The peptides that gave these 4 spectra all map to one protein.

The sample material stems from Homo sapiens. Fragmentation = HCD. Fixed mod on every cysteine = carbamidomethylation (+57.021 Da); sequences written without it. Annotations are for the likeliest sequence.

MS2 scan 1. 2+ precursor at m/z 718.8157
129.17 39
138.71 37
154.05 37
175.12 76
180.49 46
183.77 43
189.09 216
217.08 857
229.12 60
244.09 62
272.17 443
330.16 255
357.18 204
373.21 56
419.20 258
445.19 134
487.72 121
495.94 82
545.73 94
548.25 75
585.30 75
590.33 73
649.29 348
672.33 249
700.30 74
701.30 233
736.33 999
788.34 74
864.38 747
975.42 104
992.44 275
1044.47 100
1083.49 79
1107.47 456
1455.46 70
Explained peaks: {"175.12": "y1", "272.17": "y2", "419.20": "y3", "548.25": "y4", "649.29": "y5", "736.33": "y6", "864.38": "y7", "992.44": "y8", "1107.47": "y9", "217.08": "b2", "330.16": "b3", "445.19": "b4", "701.30": "b6", "788.34": "b7", "585.30": "y5-64", "672.33": "y6-64", "975.42": "y8-17", "487.72": "y8-18^2+", "545.73": "y9-17^2+", "189.09": "a2", "229.12": "internal LD", "244.09": "internal DQ", "357.18": "internal LDQ"}
Likeliest peptide: SELDQQSTEM[Oxidation]PR, probability 99%

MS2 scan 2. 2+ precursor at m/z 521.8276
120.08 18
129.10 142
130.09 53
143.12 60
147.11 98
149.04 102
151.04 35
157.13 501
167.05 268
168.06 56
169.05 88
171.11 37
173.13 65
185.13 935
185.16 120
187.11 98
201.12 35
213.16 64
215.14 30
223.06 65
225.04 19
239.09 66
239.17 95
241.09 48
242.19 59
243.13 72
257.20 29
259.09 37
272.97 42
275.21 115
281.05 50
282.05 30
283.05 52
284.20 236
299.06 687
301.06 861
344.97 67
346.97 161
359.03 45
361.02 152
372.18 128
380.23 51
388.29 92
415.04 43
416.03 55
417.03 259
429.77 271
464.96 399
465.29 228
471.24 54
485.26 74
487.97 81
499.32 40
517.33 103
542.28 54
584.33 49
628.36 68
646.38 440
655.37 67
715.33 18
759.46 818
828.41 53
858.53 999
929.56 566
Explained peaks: {"147.11": "y1", "275.21": "y2", "388.29": "y3", "517.33": "y4", "646.38": "y5", "759.46": "y6", "380.23": "y6^2+", "858.53": "y7", "429.77": "y7^2+", "929.56": "y8", "465.29": "y8^2+", "185.13": "b2", "284.20": "b3", "655.37": "b6", "129.10": "y1-18", "130.09": "y1-17", "257.20": "y2-18", "499.32": "y4-18", "628.36": "y5-18", "157.13": "a2", "143.12": "internal AV-28", "171.11": "internal AV", "185.16": "internal VL-28", "213.16": "internal VL", "215.14": "internal LE-28", "242.19": "internal LK", "243.13": "internal LE", "259.09": "internal EE", "372.18": "internal LEE", "471.24": "internal VLEE", "485.26": "internal LEEL"}
Likeliest peptide: IAVLEELKK, probability 99%

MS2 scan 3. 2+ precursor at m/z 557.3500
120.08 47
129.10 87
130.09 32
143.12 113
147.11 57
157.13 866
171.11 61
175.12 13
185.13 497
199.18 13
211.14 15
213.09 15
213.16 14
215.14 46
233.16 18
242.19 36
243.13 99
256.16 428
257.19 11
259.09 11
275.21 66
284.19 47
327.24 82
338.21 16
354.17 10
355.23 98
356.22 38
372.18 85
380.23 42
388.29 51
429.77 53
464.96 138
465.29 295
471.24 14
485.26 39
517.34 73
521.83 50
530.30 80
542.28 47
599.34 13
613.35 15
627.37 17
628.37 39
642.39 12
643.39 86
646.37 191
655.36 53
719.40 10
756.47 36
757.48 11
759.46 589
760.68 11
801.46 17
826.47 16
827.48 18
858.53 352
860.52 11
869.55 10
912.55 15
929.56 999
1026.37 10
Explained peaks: {"147.11": "y1", "275.21": "y2", "388.29": "y3", "517.34": "y4", "646.37": "y5", "759.46": "y6", "380.23": "y6^2+", "858.53": "y7", "429.77": "y7^2+", "929.56": "y8", "465.29": "y8^2+", "521.83": "y9^2+", "185.13": "b2", "256.16": "b3", "355.23": "b4", "129.10": "y1-18", "130.09": "y1-17", "628.37": "y5-18", "157.13": "a2", "327.24": "a4", "143.12": "internal AV-28", "171.11": "internal AV", "213.16": "internal VL", "215.14": "internal LE-28", "242.19": "internal LK", "243.13": "internal LE", "259.09": "internal EE", "284.19": "internal IAV", "354.17": "internal LEE-18", "372.18": "internal LEE", "471.24": "internal VLEE", "485.26": "internal LEEL"}
Likeliest peptide: AIAVLEELKK, probability 90%

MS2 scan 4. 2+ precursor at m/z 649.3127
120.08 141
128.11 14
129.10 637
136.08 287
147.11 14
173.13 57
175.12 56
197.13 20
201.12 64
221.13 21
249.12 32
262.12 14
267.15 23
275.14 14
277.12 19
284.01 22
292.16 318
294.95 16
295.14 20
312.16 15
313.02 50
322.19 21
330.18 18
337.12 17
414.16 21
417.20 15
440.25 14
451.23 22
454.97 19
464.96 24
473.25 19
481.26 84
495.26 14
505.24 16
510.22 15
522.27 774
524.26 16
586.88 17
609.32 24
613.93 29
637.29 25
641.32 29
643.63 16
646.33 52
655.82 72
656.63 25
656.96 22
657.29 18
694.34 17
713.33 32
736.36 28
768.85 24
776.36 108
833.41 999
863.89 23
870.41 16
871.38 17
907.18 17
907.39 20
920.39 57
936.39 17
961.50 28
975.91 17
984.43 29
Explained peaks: {"175.12": "y1", "522.27": "y4", "637.29": "y5", "736.36": "y6", "833.41": "y7", "417.20": "y7^2+", "961.50": "y8", "481.26": "y8^2+", "337.12": "b2", "776.36": "b6", "505.24": "y4-17", "197.13": "internal PV", "292.16": "internal YK", "312.16": "internal PVD", "136.08": "Imm-Y"}
Likeliest peptide: [Acetyl]-MYKPVDPYSR, probability 99%

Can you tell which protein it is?
Double-stranded RNA-binding protein Staufen homolog 1 (STAU1, O95793).

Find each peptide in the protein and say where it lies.
MYKPVDPYSR (89-98), AIAVLEELKK (242-251), IAVLEELKK (243-251), SELDQQSTEMPR (554-565).

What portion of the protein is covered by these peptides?
The peptides include 32 of the 577 residues of the protein (6%).